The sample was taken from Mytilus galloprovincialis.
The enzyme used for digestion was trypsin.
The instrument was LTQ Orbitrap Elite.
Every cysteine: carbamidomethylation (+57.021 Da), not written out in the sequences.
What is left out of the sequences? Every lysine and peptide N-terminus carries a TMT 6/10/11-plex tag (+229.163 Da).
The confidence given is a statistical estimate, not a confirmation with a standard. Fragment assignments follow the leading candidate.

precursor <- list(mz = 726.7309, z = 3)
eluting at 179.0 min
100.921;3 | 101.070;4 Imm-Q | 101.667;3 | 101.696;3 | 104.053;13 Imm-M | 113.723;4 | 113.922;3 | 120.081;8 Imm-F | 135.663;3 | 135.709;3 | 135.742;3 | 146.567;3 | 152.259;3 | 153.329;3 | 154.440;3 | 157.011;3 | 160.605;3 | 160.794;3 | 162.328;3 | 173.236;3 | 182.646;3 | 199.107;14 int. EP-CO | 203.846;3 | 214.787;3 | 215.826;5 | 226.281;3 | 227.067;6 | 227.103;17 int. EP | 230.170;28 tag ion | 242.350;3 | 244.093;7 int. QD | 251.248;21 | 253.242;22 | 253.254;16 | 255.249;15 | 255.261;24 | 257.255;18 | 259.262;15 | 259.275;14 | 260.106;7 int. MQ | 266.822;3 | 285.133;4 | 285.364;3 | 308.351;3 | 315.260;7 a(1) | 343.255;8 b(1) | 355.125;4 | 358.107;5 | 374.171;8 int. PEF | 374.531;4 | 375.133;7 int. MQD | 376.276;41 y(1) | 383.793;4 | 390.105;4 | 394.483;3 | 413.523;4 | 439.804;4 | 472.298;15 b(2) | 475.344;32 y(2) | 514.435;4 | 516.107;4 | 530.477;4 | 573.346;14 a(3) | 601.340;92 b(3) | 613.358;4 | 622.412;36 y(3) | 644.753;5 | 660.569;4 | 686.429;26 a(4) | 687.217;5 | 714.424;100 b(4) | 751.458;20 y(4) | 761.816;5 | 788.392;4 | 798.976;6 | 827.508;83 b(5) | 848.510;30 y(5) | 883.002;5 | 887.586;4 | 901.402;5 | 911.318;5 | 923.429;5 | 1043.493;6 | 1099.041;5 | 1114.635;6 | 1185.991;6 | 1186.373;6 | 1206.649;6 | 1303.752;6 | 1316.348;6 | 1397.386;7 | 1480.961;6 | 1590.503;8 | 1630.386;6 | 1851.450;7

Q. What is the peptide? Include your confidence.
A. LEELLMQDEPEFVK (near certain, 99%)

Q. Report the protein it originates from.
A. Uncharacterized protein (MGAL_10B007668, A0A8B6C449), residues 14 to 27.

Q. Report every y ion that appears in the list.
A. y1, y2, y3, y4 and y5.